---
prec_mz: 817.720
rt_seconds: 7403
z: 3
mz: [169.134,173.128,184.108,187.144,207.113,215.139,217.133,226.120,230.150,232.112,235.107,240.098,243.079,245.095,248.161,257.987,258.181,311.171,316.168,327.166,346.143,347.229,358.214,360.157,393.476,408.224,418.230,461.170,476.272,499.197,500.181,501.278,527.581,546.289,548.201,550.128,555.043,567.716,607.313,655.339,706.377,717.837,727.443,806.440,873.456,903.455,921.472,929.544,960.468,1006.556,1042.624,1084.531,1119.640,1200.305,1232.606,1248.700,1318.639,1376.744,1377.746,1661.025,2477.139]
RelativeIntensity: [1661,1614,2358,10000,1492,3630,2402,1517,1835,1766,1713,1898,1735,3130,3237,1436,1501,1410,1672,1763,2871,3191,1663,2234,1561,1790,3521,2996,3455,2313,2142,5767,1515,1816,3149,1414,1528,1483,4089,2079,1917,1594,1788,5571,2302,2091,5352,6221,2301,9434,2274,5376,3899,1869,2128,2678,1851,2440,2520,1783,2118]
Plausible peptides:
1. TLQGSVSPM(ox)TDSFYNTVMEVTK (strong)
Modified residues: oxidation on M9
Elemental formula: C105H167N25O38S2
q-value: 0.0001
Observed mass: 2450.138 Da
Order taken from the database: T1-L2, Q3-D11, S12-F13, N15-T16, T21-K22
Labelled peaks: y2 (248.161); y3 (347.229); y4 (476.272); y5 (607.313); y6 (706.377); y8 (921.472); y9 (1084.531); y11 (1318.639); b2 (215.139); y2-H2O (230.150); y8-H2O (903.455); b7-H2O (655.339); a2 (187.144); int(PM(ox)T) (346.143); int(VME) (360.157); int(PM(ox)TD) (461.170); int(PM(ox)TDS) (548.201)

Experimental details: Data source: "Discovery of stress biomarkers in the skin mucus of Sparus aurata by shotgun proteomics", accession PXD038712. The sample originates from Sparus aurata. The sample: material: skin mucus; treatment: hypoxia. Digested with trypsin. The instrument in this experiment was Q Exactive.